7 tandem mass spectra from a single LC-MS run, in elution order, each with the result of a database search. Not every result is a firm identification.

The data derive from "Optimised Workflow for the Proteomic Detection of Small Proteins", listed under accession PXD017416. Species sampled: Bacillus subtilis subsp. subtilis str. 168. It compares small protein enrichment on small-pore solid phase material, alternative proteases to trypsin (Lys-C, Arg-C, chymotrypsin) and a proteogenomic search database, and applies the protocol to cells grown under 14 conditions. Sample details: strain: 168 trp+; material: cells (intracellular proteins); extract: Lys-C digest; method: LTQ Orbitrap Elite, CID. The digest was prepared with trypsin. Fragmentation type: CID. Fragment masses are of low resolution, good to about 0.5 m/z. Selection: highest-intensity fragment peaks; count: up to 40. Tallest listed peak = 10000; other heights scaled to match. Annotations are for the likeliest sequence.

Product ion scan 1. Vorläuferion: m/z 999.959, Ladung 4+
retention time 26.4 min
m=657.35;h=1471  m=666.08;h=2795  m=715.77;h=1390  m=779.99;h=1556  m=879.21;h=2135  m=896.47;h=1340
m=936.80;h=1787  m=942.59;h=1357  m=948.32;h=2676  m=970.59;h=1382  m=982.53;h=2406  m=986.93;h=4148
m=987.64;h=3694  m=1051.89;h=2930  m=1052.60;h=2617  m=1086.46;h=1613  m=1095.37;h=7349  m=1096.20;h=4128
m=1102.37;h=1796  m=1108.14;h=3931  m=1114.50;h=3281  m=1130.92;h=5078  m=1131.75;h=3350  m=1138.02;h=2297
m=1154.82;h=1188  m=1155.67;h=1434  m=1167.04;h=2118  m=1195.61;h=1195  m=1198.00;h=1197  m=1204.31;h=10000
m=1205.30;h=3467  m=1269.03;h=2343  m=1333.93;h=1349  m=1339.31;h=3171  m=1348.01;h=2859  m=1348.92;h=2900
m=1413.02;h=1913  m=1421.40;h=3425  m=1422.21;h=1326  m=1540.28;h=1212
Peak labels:
b6: 657.35
y12^2: 715.77
y13^2: 779.99
y25^3 or b18^2: 948.32
b9: 970.59
y17^2: 987.64
y18^2: 1051.89
y19-H2O^2: 1086.46
y19^2 or y29^3: 1095.37
y30^3: 1114.50
y20^2: 1130.92
y31^3: 1138.02
b11: 1155.67
y32^3: 1167.04
y21-H2O^2: 1195.61
y21^2: 1204.31
y22^2: 1269.03
b25^2: 1333.93
y24^2: 1348.01
y25^2: 1421.40
Interpretation: QNQQSAGQQGQFGTEFASETDAQQVRQQNQSAEQN(+0.98)K (prob. 20%) / QNQQSAGQQGQFGTEFASETDAQQVRQQN(+0.98)QSAEQNK (prob. 20%) / QNQQSAGQQGQFGTEFASETDAQQVRQQ(+0.98)NQSAEQNK (prob. 5%) / QNQQSAGQQGQFGTEFASETDAQQVRQ(+0.98)QNQSAEQNK (prob. 5%)

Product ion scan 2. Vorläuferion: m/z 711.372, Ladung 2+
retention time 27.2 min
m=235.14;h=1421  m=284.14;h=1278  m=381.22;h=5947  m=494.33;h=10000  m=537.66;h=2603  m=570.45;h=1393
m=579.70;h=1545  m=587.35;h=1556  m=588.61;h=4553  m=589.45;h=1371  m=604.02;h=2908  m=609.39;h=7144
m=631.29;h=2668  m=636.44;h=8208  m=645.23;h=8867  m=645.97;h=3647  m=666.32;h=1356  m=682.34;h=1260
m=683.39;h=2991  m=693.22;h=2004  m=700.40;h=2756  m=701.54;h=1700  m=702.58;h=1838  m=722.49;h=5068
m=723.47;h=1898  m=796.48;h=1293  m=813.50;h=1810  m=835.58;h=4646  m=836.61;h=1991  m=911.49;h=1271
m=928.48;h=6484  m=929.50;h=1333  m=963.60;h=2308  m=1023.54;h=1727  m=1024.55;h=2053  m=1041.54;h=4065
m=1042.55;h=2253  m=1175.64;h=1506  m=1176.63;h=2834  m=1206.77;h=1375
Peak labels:
y2: 284.14
y3: 381.22
y4: 494.33
b5: 587.35
y10^2: 604.02
y5: 609.39
b6-H2O: 682.34
b6-NH3: 683.39
b6: 700.40
p-H2O^2: 702.58
y6: 722.49
y6 isotope: 723.47
b7-NH3: 796.48
b7: 813.50
y7: 835.58
y7 isotope: 836.61
b8-NH3: 911.49
b8: 928.48
b8 isotope: 929.50
y8: 963.60
b9-H2O: 1023.54
b9-NH3: 1024.55
b9: 1041.54
b9 isotope: 1042.55
y10: 1206.77
Interpretation: TNDQQILDLPHK (prob. 99%)
PTMs: none | Molecular formula: C61H100N18O21 | Calculated monoisotopic mass: 1420.7310 Da | Bond coverage: 8 of 11 | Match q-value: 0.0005 | Cleavage: one end was not made by the enzyme

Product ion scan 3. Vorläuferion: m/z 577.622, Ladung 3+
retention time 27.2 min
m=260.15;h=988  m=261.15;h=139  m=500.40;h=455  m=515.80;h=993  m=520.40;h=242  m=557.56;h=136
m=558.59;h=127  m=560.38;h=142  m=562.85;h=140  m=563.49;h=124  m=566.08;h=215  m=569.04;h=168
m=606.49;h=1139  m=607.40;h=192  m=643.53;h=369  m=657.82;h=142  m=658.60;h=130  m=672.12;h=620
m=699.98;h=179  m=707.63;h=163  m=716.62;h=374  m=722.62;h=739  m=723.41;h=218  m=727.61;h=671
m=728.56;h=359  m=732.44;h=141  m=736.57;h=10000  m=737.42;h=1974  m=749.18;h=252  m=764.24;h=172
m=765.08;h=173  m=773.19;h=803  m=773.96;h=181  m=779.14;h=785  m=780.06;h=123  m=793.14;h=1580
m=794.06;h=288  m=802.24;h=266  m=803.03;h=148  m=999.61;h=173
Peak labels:
y2: 260.15
b8^2: 500.40
y12^3: 515.80
y4: 520.40
b10^2: 606.49
b11^2: 672.12
y11^2: 716.62
b12^2: 736.57
y12^2: 773.19
b13^2: 793.14
Interpretation: GELTRTFH(+57.02)PDMEIK (prob. 65%) / (+57.02)-GELTRTFHPDMEIK (prob. 5%)

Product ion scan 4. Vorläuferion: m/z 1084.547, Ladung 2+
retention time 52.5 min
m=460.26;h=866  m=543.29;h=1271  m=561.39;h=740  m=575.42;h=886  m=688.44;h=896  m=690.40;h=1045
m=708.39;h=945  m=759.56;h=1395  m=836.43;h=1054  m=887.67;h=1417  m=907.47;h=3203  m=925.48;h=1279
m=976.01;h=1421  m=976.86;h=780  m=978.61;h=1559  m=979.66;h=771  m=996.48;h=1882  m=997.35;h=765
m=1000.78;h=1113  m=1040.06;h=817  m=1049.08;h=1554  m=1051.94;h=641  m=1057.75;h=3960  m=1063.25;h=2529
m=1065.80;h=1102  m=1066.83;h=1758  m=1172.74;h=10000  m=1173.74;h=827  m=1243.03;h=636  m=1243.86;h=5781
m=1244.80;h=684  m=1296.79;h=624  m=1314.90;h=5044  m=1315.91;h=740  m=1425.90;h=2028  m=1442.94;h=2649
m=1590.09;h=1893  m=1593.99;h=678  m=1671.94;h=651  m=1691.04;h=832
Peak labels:
b4-H2O: 460.26
b5-H2O: 561.39
y5: 575.42
y6: 688.44
b6-H2O: 708.39
y7: 759.56
b7-H2O: 836.43
y8: 887.67
b8-H2O: 907.47
b8: 925.48
b9-H2O: 978.61
b9: 996.48
b9 isotope: 997.35
y9: 1000.78
y10: 1057.75
y11: 1172.74
y11 isotope: 1173.74
y12: 1243.86
y12 isotope: 1244.80
y13-H2O: 1296.79
y13: 1314.90
y13 isotope: 1315.91
y14-NH3: 1425.90
y14: 1442.94
y15: 1590.09
b15: 1593.99
y16: 1691.04
Interpretation: EGYQTFQAAN(+0.98)GLQALDIVTK (prob. 99%)
PTMs: deamidation on N10 | Molecular formula: C96H150N24O33 | Calculated monoisotopic mass: 2167.0797 Da | Bond coverage: 12 of 19 | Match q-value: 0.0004

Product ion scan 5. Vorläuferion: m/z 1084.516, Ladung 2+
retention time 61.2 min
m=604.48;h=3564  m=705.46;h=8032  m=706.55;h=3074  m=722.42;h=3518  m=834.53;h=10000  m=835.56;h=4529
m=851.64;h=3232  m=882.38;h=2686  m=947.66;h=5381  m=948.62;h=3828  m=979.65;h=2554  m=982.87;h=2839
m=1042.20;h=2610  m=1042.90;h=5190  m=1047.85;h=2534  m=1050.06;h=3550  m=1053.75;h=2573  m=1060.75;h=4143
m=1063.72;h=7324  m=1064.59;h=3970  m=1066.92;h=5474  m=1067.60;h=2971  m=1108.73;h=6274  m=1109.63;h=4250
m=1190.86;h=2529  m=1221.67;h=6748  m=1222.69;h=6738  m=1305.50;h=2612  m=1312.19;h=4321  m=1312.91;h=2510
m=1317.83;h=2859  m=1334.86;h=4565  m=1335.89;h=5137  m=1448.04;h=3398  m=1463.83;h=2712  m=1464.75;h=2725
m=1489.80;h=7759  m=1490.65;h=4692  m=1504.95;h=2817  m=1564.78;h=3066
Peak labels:
y5: 604.48
y6 or b6-NH3: 705.46
b6: 722.42
y7: 834.53
y7 isotope: 835.56
b7: 851.64
y8: 947.66
y8 isotope: 948.62
b8: 979.65
y9: 1060.75
b9: 1108.73
b9 isotope: 1109.63
b10: 1221.67
y11: 1317.83
b11: 1334.86
b12: 1463.83
b12 isotope: 1464.75
b13: 1564.78
Interpretation: (+26.02)-AAYDQFEQELLETSQELK (prob. 40%)

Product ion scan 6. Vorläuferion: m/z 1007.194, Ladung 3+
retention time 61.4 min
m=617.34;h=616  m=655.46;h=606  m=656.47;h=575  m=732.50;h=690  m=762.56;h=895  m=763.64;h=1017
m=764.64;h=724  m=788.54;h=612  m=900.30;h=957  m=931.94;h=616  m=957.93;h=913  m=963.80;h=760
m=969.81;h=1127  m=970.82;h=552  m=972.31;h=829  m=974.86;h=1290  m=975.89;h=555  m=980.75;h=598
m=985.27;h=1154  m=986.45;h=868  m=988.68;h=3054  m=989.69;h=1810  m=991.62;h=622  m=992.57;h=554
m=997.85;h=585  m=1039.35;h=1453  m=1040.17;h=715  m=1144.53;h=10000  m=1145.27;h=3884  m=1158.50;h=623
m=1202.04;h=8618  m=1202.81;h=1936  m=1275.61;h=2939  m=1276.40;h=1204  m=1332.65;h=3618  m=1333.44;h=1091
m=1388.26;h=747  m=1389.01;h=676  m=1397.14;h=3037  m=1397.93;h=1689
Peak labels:
b5: 617.34
b6: 732.50
y21^3: 763.64
y8: 788.54
y17^2: 900.30
y25^3: 931.94
y18^2: 957.93
y26^3: 969.81
y19^2: 1039.35
y21^2: 1144.53
y22^2: 1202.04
y23^2: 1275.61
y24^2: 1332.65
y25-H2O^2: 1388.26
y25^2: 1397.14
Interpretation: ILENFDPIYDATVVQRLQ(+0.98)DAEAVTIGK (prob. 80%)

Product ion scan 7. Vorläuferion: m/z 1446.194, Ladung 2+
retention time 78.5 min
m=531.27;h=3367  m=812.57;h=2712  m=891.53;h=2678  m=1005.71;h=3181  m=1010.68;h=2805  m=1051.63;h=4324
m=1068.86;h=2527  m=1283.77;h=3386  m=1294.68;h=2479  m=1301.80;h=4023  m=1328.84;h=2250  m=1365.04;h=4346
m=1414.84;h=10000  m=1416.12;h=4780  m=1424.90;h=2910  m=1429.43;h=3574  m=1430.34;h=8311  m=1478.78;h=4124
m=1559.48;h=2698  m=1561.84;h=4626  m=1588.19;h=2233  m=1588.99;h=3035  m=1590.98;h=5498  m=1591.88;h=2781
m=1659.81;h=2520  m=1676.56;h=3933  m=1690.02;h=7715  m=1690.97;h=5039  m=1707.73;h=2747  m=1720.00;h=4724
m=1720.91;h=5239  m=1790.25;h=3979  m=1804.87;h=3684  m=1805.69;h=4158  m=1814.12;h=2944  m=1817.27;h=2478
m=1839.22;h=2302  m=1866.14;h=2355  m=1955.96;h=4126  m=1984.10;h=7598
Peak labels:
b7: 891.53
y18^2: 1051.63
y10: 1301.80
y11: 1414.84
y12: 1561.84
b14: 1590.98
b14 isotope: 1591.88
y14: 1690.02
y14 isotope: 1690.97
b15: 1720.00
b15 isotope: 1720.91
y15: 1804.87
y15 isotope: 1805.69
b16-NH3: 1866.14
Interpretation: (+26.02)-FNIEFITPVDGAFLEYEQQSENFK (prob. 35%)